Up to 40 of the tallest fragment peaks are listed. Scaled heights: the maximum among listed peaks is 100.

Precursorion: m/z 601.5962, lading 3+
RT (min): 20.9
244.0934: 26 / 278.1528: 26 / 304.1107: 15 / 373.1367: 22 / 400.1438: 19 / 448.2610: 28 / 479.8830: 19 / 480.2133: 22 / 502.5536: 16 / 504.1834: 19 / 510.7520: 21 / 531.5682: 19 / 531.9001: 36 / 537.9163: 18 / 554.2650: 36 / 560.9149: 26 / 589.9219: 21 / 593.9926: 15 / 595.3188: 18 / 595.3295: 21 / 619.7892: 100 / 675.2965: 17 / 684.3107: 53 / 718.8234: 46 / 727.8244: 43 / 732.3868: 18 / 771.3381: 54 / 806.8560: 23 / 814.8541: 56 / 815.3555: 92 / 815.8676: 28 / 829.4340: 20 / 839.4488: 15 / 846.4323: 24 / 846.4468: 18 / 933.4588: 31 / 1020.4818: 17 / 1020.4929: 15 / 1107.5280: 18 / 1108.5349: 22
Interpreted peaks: 278.15 (y2 +KM); 448.26 (y4 +GL); 595.33 (y5 +F); 732.39 (y6 +H); 846.43 (y8 +GG); 933.46 (y9 +S); 1020.49 (y10 +S); 510.75 (y10^2); 1107.53 (y11 +S); 554.27 (y11^2); 619.79 (y12^2 +M); 684.31 (y13^2 +E); 727.82 (y14^2 +S); 771.34 (y15^2 +S); 814.85 (y16^2 +S); 675.30 (y13-H2O^2); 718.82 (y14-H2O^2); 244.09 (b3-H2O); 815.36 (y16^2 13C); 1108.53 (y11 13C)
ID: SSSSSEMSSSGGHFGLKM, probability 99%
PTMs: none
Chemical formula: C72H115N21O29S2
Mass error: +3.1 ppm
Bond coverage: 13 of 17
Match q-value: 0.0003
Source protein: Seminal vesicle secretory protein 5 (Svs5, P30933)
Protein positions: 83-100
Protein's organism: Mus musculus

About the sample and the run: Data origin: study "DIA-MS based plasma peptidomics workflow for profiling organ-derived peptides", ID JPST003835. The analysed material came from Mus musculus. Recorded for this sample: material: muscle; extract: endogenous peptide extract. Take into account that no protease digestion was applied to these peptides. Data acquired on timsTOF HT.